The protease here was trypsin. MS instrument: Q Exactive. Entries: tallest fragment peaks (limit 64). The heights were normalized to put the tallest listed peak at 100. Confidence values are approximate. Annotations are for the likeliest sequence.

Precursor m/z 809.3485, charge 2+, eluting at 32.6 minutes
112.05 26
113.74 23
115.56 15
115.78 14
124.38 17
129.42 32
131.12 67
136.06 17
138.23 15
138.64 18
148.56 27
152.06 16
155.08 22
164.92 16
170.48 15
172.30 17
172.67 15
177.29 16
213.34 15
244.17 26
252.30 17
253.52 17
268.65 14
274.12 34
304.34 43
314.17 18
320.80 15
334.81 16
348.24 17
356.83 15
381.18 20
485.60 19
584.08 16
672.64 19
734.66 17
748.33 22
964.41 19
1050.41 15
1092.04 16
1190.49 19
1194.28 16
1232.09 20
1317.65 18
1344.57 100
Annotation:
- y12, 1344.57
- b2, 274.12
- y2, 244.17
- y6, 748.33
- PGPE internal, 381.18
- y8, 964.41
- y10, 1190.49
Peptide: IC(+57.02)PGPESESQEC(+57.02)PK
Confidence in the match: highly likely, 90%
Next best: -
PTMs: carbamidomethylation on C2 and carbamidomethylation on C12
Formula: C65H104N18O26S2
Calculated monoisotopic mass: 1616.6811 Da
Share of listed intensity explained: 25%
Bond coverage: 5 of 13
Measured neutral mass: 1616.682 Da
Residues the ladder does not order: I1-C2, P3-G4, P5-E6, S7-E8, S9-C12, P13-K14